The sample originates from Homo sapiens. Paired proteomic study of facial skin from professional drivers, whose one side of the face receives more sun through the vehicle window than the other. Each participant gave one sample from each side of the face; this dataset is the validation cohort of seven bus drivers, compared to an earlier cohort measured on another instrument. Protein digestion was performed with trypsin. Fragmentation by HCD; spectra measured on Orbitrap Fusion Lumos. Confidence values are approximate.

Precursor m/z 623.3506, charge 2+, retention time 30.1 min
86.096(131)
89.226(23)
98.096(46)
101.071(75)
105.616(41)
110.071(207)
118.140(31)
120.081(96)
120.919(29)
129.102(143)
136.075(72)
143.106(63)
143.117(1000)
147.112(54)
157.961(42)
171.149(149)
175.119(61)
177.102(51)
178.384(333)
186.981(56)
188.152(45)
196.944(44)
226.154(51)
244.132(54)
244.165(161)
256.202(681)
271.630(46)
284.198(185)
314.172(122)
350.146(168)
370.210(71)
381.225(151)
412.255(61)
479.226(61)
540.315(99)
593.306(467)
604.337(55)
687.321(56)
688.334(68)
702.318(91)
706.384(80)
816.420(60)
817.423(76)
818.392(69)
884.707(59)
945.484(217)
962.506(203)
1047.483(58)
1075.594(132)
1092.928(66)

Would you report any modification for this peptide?
Yes, it carries carbamidomethylation on the N-terminus.

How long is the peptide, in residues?
The peptide has 10 residues.

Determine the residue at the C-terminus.
Lysine, symbol K.

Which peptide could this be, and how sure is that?
(+57.02)-ILQQIPDHPK
Confidence in the match: 85%

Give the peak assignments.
{"143.12": "a1", "256.20": "a2", "593.31": "y5", "945.48": "y8-17", "110.07": "imm. H", "962.51": "y8", "284.20": "b2", "350.15": "internal-PDH", "244.17": "y2", "381.23": "y3", "129.10": "y1-18", "1075.59": "y9", "86.10": "imm. L/I", "540.32": "b4", "706.38": "y6", "817.42": "y7-17", "101.07": "imm. Q", "370.21": "internal-LQQ", "412.26": "b3", "479.23": "y4-17", "147.11": "y1", "226.15": "y2-18"}